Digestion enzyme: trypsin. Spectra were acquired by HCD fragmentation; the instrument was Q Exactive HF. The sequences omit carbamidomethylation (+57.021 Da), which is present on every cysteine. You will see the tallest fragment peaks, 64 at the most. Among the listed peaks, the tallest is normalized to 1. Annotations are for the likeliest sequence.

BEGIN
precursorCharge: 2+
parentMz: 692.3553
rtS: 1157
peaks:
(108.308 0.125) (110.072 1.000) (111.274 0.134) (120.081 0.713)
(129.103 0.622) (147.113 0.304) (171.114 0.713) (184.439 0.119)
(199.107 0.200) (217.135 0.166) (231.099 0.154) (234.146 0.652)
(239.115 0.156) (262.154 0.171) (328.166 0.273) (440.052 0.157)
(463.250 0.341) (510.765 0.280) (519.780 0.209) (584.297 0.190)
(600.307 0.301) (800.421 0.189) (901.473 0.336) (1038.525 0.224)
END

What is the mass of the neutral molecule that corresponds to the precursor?
Take the m/z, subtract 1.00728, multiply what remains by 2, and you get 1382.696 Da.

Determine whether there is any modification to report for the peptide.
No.

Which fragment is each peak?
y1: 147.11
y2: 234.15
y5: 463.25
y6: 600.31
y8: 800.42
y9: 901.47
y10: 1038.53
y10++: 519.78
b2: 199.11
y1-H2O: 129.10
y10-H2O++: 510.77
y11-H2O++: 584.30
b3-H2O: 328.17
a2: 171.11
HT internal: 239.12
immonium H: 110.07
immonium F: 120.08

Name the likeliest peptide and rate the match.
TPFHTSLHAGTSK 0.99

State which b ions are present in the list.
b2.